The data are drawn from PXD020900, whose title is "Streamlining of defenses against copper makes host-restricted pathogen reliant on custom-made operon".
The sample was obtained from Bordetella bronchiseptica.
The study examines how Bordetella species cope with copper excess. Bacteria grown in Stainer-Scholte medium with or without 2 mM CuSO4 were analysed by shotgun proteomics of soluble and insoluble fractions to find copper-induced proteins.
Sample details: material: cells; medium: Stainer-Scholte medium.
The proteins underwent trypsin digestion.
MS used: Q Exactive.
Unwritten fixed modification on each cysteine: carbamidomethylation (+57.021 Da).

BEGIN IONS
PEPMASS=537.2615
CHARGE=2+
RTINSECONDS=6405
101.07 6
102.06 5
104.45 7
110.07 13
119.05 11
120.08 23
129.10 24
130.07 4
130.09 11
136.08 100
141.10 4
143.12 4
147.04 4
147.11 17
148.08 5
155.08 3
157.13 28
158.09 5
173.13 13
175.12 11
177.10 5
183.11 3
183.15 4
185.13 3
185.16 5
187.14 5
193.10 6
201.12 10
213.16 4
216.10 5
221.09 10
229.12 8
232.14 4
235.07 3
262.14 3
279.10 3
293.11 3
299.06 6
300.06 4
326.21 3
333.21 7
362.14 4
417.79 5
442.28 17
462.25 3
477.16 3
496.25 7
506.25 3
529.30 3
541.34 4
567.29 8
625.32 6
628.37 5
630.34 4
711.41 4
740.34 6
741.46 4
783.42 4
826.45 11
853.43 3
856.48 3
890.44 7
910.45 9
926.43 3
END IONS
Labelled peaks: 147.11 y1 +K, 333.21 y3 +SV, 462.25 y4 +E, 625.32 y5 +Y, 740.34 y6 +D, 853.43 y7 +L, 910.45 y8 +G, 221.09 b2 +YG, 129.10 y1-18, 130.09 y1-17, 193.10 a2, 102.06 E immonium, 136.08 Y immonium
Likeliest peptide: YGLDYESVK
Posterior probability: 99%
Calculated mass: 1072.5077 Da
Bond coverage: 7 of 8
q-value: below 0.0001
Protein: CoA-transferase family III protein (L490_4409, A0ABR4RM43)
Protein's organism: Bordetella bronchiseptica
Stretches of unproven order: S7-V8